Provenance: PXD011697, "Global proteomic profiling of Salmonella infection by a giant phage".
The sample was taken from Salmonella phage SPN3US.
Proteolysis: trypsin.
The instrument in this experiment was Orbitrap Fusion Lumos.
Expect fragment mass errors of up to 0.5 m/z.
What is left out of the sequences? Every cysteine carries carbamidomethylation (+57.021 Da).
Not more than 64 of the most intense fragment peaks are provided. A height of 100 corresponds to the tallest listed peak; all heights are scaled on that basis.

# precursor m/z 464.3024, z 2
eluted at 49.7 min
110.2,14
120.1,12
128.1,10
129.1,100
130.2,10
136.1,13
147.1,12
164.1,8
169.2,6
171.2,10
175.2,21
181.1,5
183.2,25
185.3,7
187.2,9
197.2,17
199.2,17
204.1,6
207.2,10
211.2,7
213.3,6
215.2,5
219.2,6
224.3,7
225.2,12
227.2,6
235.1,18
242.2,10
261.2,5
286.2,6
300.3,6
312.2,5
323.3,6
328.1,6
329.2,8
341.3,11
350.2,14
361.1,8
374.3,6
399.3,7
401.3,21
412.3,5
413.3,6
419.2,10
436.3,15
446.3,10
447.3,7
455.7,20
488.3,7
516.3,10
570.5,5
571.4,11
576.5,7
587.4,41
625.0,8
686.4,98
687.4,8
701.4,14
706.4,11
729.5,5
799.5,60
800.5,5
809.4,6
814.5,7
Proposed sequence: [+26.0157]-TAVLTLKR (long shot) or KTPLSLLR (long shot)
Precursor neutral mass: 926.590 Da
Fragment assignments for the first candidate:
175.2  y1
729.5  y6
128.1  b1
199.2  b2
286.2  y2-NH3
399.3  y3-NH3
181.1  b2-H2O
171.2  a2
455.7  p-H2O++